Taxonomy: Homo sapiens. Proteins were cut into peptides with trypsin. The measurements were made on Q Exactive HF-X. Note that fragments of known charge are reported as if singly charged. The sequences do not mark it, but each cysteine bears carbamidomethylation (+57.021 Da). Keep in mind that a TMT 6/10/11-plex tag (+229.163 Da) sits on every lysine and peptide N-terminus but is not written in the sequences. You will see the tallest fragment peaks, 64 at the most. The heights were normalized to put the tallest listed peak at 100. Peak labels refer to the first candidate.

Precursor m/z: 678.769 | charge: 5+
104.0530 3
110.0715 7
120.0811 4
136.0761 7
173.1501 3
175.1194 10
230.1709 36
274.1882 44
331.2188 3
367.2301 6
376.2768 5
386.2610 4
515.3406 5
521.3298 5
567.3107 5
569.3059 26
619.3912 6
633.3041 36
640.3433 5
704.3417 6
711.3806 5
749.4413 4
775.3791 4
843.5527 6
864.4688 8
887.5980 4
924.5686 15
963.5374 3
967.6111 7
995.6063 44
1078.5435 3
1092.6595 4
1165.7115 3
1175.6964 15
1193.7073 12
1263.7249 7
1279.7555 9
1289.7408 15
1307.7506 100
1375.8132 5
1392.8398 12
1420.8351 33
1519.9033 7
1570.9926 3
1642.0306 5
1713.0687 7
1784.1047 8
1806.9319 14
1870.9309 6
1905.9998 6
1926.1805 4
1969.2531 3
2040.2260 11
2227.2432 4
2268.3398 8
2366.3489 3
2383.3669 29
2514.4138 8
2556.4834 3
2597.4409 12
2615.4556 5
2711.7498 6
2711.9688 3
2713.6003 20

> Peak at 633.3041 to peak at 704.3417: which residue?
The match is alanine (A): gap 71.0376, residue mass 71.0371.

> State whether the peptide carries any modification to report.
Yes, modified as follows: oxidation on M21.

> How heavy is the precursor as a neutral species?
First m/z − 1.00728, then × 5: 3388.809 Da.

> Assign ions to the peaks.
imm. M = 104.0530; imm. H = 110.0715; imm. Y = 136.0761; y1 = 175.1194; cleaved tag = 230.1709; y2 = 274.1882; b1 = 367.2301; int(YK) = 521.3298; b3 = 567.3107; y5-64 = 569.3059; y5 = 633.3041; y6-64 = 640.3433; y6 = 704.3417; y7-64 = 711.3806; int(YKID) = 749.4413; y7 = 775.3791; b4 = 924.5686; a5 = 967.6111; b5 = 995.6063; b6 = 1092.6595; a7 = 1165.7115; b7-18 = 1175.6964; b7 = 1193.7073; a8 = 1279.7555; b8-18 = 1289.7408; b8 = 1307.7506; a9 = 1392.8398; b9 = 1420.8351; b10 = 1519.9033; y14-64 = 1806.9319; y14 = 1870.9309; y15-64 = 1905.9998; b12 = 2040.2260; b14 = 2268.3398; b15-17 = 2366.3489; b15 = 2383.3669; b16 = 2514.4138; b17-18 = 2597.4409; b17 = 2615.4556

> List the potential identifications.
HAEKAPTNIVYKIDDMTAAPM[+15.9949]DVR
How sure: 0.99

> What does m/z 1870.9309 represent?
Identity of m/z 1870.9309: y14 - the last 14 residues (YKIDDMTAAPMDVR), charge 1+.

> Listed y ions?
y1, y2, y5, y6, y7 and y14.